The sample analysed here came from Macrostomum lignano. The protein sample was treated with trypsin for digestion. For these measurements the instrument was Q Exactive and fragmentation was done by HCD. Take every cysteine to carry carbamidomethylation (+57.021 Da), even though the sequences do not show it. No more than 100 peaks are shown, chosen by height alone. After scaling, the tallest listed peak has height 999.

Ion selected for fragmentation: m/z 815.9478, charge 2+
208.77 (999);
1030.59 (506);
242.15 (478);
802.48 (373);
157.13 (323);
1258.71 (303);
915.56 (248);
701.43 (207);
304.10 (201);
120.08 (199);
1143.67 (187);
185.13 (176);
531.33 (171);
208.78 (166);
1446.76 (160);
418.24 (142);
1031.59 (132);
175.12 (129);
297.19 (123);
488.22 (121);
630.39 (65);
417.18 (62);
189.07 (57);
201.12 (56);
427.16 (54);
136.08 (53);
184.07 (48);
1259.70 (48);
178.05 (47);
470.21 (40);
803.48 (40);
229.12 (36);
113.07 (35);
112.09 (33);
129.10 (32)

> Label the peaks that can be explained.
Imm-R-NH3 112.09; a2 157.13; y1 175.12; b2 185.13; internal GM 189.07; internal DI-CO 201.12; internal DI 229.12; b3 242.15; internal GMD 304.10; internal LGMD 417.18; y4 418.24; b5-H2O 470.21; b5 488.22; y5 531.33; y6 630.39; y7 701.43; y8 802.48; y8 M+1 803.48; y9 915.56; y10 1030.59; y10 M+1 1031.59; y11 1143.67; y12 1258.71; y14 1446.76

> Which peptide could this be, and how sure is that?
1. ALGMDIDLTAVLGSVR: 99%

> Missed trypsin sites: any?
Missed cleavages: none.

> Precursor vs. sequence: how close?
Compared with the calculated m/z (815.9453), the error amounts to +3.1 ppm.

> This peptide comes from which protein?
Peroxiredoxin-5 (BOX15_Mlig027529g2, A0A267ENN1), residues 111 to 126 (shared; other genes: 4).

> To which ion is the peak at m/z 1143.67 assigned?
The peak at m/z 1143.67 belongs to y11, i.e. the last 11 residues (IDLTAVLGSVR), charge 1+.